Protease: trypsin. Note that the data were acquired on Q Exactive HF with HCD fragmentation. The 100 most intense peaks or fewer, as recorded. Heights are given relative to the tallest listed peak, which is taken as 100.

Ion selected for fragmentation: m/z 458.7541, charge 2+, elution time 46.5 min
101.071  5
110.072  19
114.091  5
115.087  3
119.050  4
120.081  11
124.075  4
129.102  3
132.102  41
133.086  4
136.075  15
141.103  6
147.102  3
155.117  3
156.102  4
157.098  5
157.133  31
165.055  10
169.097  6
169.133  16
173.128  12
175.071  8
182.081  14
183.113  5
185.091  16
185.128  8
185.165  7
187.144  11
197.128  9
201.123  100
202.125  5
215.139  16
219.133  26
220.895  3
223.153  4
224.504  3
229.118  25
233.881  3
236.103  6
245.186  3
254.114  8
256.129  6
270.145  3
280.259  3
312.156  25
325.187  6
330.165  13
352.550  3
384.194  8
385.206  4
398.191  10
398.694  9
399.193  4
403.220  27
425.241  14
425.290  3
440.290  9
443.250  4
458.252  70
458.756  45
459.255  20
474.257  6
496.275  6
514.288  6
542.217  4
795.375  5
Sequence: DLTLAPSSL, near certain, 99%
Calculated monoisotopic mass: 915.4913 Da
Precursor mass error: +2.5 ppm
Explained intensity: 61%
Bond coverage: 6 of 8
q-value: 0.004
Precursor neutral mass: 915.494 Da
Specificity: one end was not made by the enzyme
Residues whose order the peaks leave open: D1-L2, P6-S7
Marked peaks:
  114.091 y1-H2O
  132.102 y1
  141.103 int. AP-CO
  157.098 int. PS-CO
  157.133 int. LA-CO
  169.097 int. AP
  175.071 int. SS
  185.091 int. PS
  185.128 int. LA
  187.144 int. LT-CO
  197.128 int. LT-H2O
  201.123 a2
  202.125 a2 isotope
  215.139 int. LT
  219.133 y2
  229.118 b2
  256.129 int. APS
  312.156 b3-H2O
  330.165 b3
  385.206 y4-H2O
  403.220 y4
  425.241 b4-H2O
  443.250 b4
  458.756 precursor 2+
  459.255 precursor 2+ isotope
  474.257 y5
  496.275 b5-H2O
  514.288 b5